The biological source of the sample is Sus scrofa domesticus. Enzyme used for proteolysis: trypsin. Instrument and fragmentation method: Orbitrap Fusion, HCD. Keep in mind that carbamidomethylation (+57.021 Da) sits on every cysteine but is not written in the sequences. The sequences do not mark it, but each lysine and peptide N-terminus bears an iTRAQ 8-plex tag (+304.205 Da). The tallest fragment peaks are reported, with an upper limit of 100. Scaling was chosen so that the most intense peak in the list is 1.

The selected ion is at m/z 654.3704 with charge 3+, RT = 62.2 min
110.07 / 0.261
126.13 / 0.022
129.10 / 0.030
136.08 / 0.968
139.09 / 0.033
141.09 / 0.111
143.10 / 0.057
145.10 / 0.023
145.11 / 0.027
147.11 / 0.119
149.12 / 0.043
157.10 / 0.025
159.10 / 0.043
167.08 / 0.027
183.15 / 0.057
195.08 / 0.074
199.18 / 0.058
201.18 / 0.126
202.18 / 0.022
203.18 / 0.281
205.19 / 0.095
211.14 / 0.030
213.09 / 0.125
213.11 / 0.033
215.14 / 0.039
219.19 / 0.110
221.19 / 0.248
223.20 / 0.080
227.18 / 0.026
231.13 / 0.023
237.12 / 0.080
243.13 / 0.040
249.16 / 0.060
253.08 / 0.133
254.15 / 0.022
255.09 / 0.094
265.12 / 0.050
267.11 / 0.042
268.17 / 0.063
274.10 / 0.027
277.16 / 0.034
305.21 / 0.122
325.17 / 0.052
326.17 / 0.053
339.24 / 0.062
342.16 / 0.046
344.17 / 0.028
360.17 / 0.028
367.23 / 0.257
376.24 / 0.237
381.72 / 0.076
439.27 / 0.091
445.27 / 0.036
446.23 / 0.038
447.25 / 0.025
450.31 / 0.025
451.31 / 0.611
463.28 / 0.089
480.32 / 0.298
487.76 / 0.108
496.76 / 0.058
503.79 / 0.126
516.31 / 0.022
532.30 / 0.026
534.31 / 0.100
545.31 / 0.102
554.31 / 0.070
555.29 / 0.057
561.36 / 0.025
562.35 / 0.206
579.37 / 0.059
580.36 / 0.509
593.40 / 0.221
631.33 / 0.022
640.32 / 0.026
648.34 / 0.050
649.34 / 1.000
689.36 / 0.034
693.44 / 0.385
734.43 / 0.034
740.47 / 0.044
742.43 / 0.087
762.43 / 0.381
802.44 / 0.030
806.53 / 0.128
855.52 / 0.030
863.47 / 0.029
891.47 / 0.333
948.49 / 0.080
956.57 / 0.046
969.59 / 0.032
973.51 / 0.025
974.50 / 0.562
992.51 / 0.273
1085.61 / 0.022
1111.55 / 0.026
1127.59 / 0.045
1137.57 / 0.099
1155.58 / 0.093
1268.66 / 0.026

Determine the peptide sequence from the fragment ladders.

Given a precursor m/z of 654.3704 and a charge of 3+, the neutral mass equals 1960.089 Da.

y ions in order from the C-terminus, measured from water plus a proton (19.018):
y1 451.31: +432.29 = K(+304.21)
y2 580.36: +129.05 = E
y3 693.44: +113.08 = L/I
y4 806.53: +113.09 = L/I
y5 969.59: +163.06 = Y
How far from the last y ion to MH+? 991.51 = unidentified residues

b ions: N-terminus first, starting mass one proton (1.007):
b1 376.24: +375.23 = A with the terminal +304.21
b2 463.28: +87.04 = S
b3 534.31: +71.03 = A
b4 649.34: +115.03 = D
b5 762.43: +113.09 = L/I
b6 891.47: +129.04 = E
b7 992.51: +101.04 = T
b8 1155.58: +163.07 = Y
b9 1268.66: +113.08 = L/I
How far from the last b ion to MH+ minus water? 674.43 = unidentified residues

ASADIETYLLEK is the matched peptide, and its calculated mass is 1960.098 Da. These steps cannot tell L from I.

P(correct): 99%
Annotated peaks: {"immonium Y": 136.08, "internal-LL-CO": 199.18, "internal-IE-CO": 215.14, "internal-LL": 227.18, "internal-TY-CO": 237.12, "internal-IE": 243.13, "internal-YL-CO": 249.16, "internal-TY": 265.12, "internal-SAD": 274.10, "internal-YL": 277.16, "b1": 376.24, "b2-H2O": 445.27, "y1": 451.31, "b2": 463.28, "b3-H2O": 516.31, "b3": 534.31, "y2-H2O": 562.35, "y2": 580.36, "b4-H2O": 631.33, "b4": 649.34, "y3": 693.44, "a5": 734.43, "b5": 762.43, "y4": 806.53, "a6": 863.47, "b6": 891.47, "y5": 969.59, "b7-H2O": 974.50, "b7": 992.51, "b8-H2O": 1137.57, "b8": 1155.58, "b9": 1268.66}